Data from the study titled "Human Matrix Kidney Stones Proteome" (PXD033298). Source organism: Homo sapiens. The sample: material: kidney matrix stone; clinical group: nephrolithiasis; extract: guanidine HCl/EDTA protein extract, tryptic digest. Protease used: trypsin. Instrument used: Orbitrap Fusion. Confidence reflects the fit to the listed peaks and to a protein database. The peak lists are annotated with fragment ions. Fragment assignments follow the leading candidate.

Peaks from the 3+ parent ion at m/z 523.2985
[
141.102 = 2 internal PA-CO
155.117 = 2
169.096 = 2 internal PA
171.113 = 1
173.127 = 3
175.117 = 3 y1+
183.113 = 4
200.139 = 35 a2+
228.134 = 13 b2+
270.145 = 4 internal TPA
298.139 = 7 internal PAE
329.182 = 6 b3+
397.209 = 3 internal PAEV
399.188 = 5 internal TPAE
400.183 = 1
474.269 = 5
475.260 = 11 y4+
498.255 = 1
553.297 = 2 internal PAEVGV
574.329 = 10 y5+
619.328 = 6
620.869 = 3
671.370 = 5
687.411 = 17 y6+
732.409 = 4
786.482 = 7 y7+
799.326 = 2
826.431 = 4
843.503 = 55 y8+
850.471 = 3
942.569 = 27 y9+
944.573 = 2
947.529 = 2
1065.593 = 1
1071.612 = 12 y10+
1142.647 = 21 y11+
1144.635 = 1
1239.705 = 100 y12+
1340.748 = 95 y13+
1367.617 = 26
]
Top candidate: NITPAEVGVLVGKDR
Match confidence: firm
PTMs: none; Elemental formula: C68H118N20O22; Theoretical neutral mass: 1566.8730 Da; Matched intensity: 85%; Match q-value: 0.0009; Source protein: Profilin-1 (PFN1, P07737); Location: 42-56; Precursor neutral mass: 1566.874 Da; Peptide ends: one end was not made by the enzyme; Order taken from the database: N1-I2, G12-D14